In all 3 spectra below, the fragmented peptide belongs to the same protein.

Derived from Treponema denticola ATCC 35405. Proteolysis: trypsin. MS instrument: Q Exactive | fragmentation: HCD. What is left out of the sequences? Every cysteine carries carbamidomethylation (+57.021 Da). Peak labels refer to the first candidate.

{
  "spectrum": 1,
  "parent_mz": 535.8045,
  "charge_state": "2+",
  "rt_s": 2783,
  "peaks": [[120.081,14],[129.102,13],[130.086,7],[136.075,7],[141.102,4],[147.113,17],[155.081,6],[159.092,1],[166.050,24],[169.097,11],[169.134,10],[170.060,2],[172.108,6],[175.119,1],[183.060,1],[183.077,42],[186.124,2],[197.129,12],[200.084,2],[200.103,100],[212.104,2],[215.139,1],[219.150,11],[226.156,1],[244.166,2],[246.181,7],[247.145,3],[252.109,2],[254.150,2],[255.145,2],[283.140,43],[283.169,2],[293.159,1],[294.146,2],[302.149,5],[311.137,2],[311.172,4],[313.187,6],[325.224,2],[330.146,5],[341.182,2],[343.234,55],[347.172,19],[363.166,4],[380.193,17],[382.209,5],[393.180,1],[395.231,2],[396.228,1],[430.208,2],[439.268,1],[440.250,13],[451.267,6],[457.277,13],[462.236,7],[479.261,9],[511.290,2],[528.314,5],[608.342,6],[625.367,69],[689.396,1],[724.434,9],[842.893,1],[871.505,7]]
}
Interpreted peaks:
  147.11 y1
  246.18 y2
  343.23 y3
  457.28 y4
  528.31 y5
  625.37 y6
  313.19 y6(2+)
  724.43 y7
  871.51 y8
  200.10 b2
  347.17 b3
  129.10 y1-H2O
  130.09 y1-NH3
  325.22 y3-H2O
  439.27 y4-H2O
  440.25 y4-NH3
  511.29 y5-NH3
  608.34 y6-NH3
  183.08 b2-NH3
  330.15 b3-NH3
  172.11 a2
  141.10 internal PA-CO
  169.10 internal PA
  169.13 internal VP-CO
  197.13 internal VP
  212.10 internal NP
  219.15 internal FV-CO
  247.15 internal FV
  283.14 internal PAN
  311.17 internal NPV
  380.19 internal PANP
  382.21 internal VPAN
  479.26 internal PANPV
  120.08 imm(F)
Best hit: AQFVPANPVK, 0.99

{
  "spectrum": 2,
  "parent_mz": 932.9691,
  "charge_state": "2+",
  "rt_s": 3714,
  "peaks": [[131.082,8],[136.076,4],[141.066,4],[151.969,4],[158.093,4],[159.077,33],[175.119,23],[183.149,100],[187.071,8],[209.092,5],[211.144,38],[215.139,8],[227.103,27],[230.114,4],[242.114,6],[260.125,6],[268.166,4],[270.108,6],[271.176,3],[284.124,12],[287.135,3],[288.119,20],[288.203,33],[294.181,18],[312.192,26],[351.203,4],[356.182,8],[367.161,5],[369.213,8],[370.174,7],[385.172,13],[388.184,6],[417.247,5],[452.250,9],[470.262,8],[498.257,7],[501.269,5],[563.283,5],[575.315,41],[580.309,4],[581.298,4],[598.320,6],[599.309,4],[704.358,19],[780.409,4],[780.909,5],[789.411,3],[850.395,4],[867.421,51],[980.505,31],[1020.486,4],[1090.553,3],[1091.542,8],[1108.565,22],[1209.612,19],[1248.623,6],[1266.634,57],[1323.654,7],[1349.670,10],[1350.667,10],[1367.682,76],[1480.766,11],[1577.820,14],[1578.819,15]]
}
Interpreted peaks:
  175.12 y1
  288.20 y2
  417.25 y3
  575.32 y5
  704.36 y6
  867.42 y7
  980.51 y8
  1108.57 y9
  1209.61 y10
  1266.63 y11
  1367.68 y12
  1480.77 y13
  1577.82 y14
  789.41 y14(2+)
  159.08 b2
  288.12 b3
  385.17 b4
  498.26 b5
  599.31 b6
  158.09 y1-NH3
  271.18 y2-NH3
  501.27 y4-NH3
  850.40 y7-NH3
  1090.55 y9-H2O
  1091.54 y9-NH3
  1248.62 y11-H2O
  1349.67 y12-H2O
  1350.67 y12-NH3
  780.41 y14-H2O(2+)
  141.07 b2-H2O
  270.11 b3-H2O
  367.16 b4-H2O
  581.30 b6-H2O
  131.08 a2
  260.13 a3
  470.26 a5
  183.15 internal PI-CO
  187.07 internal GE
  209.09 internal EP-H2O
  211.14 internal PI
  215.14 internal IT
  227.10 internal EP
  230.11 internal TQ
  284.12 internal GEP
  287.14 internal GTQ
  294.18 internal PIT-H2O
  312.19 internal PIT
  369.21 internal PITG
  388.18 internal TGTQ
  598.32 internal PITGTQ
  136.08 imm(Y)
  780.91 y14-H2O(2+) M+1
  1578.82 y14 M+1
Best hit: TGEPITGTQIYEGTELR, 0.99

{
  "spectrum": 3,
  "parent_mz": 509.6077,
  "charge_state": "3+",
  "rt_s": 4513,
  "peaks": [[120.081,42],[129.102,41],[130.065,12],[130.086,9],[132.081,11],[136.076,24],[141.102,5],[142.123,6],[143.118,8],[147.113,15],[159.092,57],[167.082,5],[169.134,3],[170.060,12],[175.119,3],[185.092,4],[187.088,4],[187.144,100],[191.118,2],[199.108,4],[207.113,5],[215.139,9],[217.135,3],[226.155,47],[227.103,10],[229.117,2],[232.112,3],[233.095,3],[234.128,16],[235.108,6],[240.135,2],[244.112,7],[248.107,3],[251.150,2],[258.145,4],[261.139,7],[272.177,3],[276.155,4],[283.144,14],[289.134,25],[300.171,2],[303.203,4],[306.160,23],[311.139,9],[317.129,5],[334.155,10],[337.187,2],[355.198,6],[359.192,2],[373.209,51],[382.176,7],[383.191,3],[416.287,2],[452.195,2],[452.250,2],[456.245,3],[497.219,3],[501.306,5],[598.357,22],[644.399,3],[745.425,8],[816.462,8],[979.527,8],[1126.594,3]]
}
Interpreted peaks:
  147.11 y1
  276.16 y2
  373.21 y3
  501.31 y4
  598.36 y5
  745.43 y6
  816.46 y7
  979.53 y8
  1126.59 y9
  215.14 b2
  129.10 y1-H2O
  130.09 y1-NH3
  258.15 y2-H2O
  355.20 y3-H2O
  187.14 a2
  199.11 internal PE-CO
  207.11 internal YA-CO
  226.16 internal PK
  227.10 internal PE
  235.11 internal YA
  272.18 internal LW-CO
  283.14 internal FY-CO
  300.17 internal LW
  306.16 internal WF-CO
  311.14 internal FY
  334.16 internal WF
  382.18 internal FYA
  452.25 internal PKPE
  497.22 internal WFY
  120.08 imm(F)
  136.08 imm(Y)
  159.09 imm(W)
Best hit: TLWFYAFPKPEK, 0.99

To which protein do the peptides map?
Lipoprotein (TDE_0139, Q73RF0).

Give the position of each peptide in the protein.
TLWFYAFPKPEK (188-199), TGEPITGTQIYEGTELR (456-472), AQFVPANPVK (621-630).

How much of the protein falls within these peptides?
They cover 39 of 820 residues (5%).